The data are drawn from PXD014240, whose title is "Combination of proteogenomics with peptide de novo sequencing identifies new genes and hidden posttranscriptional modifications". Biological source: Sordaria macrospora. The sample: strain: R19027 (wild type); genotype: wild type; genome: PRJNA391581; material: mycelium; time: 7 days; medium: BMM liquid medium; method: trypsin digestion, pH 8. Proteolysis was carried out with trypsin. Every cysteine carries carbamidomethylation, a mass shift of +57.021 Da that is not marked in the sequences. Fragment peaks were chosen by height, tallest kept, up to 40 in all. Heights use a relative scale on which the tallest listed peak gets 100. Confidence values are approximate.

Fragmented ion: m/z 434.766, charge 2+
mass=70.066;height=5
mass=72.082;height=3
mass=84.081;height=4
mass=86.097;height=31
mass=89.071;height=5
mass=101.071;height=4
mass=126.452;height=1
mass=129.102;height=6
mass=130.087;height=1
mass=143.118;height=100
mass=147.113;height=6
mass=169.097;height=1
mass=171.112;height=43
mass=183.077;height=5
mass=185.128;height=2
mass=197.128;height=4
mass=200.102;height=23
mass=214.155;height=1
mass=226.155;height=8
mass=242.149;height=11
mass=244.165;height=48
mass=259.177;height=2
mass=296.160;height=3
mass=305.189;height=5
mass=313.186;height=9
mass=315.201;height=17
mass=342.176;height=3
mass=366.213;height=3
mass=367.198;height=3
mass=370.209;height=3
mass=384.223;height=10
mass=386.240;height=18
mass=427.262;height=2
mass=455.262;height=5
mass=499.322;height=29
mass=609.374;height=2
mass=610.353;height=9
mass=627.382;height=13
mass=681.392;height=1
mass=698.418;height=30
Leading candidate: GLAQIAAPK, secure
Formula: C39H69N11O11
Calculated mass: 867.5178 Da
Matched intensity: 90%
Backbone bonds with an ion: 7 of 8
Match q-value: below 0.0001
Protein: Granaticin polyketide synthase ketoacyl reductase 2 (SMACR_01632, A0A8S9A285)
Species: Sordaria macrospora
Observed mass: 867.517 Da
Order taken from the database: G1-L2
Peaks accounted for: y1 at 147.113 | y2 at 244.165 | y3 at 315.201 | y4 at 386.240 | y5 at 499.322 | y6 at 627.382 | y7 at 698.418 | b2 at 171.112 | b3 at 242.149 | b4 at 370.209 | y1-18 at 129.102 | y1-17 at 130.087 | y2-18 at 226.155 | y6-17 at 610.353 | y7-17 at 681.392 | a2 at 143.118 | a3 at 214.155 | internal AP at 169.097 | internal LA at 185.128 | internal AQ at 200.102 | internal LAQ at 313.186 | internal AQIA at 384.223 | immonium P at 70.066 | immonium K-17 at 84.081 | immonium L/I at 86.097 | immonium Q at 101.071